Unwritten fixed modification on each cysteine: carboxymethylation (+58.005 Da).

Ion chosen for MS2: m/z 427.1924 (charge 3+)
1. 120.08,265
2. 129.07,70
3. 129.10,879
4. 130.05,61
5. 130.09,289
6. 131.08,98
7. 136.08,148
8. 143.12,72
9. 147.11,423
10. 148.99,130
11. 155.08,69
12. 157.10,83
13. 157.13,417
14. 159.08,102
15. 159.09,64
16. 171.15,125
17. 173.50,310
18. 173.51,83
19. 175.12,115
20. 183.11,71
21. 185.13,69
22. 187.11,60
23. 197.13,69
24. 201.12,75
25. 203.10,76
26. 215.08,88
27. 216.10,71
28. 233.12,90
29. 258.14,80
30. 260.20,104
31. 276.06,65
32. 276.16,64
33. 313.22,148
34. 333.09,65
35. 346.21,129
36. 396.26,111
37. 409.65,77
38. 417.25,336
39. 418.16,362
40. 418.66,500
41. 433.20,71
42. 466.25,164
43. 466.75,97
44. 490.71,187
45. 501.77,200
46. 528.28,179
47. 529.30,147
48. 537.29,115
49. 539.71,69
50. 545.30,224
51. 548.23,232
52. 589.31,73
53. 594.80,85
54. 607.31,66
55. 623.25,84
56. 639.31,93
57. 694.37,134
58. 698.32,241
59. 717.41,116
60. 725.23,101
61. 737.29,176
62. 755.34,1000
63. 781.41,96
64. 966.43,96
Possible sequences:
* ALDDKNCWEK (confidence 0.99)
Formula: C54H82N14O20S
Calculated monoisotopic mass: 1278.5551 Da
Mass error: +0.2 ppm
Bond coverage: 7 of 9
Annotation:
ion	m/z
y1-18	129.10
y1	147.11
a2	157.13
y1-17	130.09
y8^2+	548.23
y7^2+	490.71
y5	737.29
b6-18	639.31
y4	623.25
y2-18	258.14
y6^2+	433.20
b2	185.13
y8-17^2+	539.71
imm. W	159.09
y2	276.16

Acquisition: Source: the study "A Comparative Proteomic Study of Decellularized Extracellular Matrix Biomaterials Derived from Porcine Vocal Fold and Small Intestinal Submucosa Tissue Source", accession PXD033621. The biological material was derived from Sus scrofa. Conditions of this sample: material: vocal fold; treatment: decellularized. Proteolysis: trypsin. Data were collected on Orbitrap Fusion.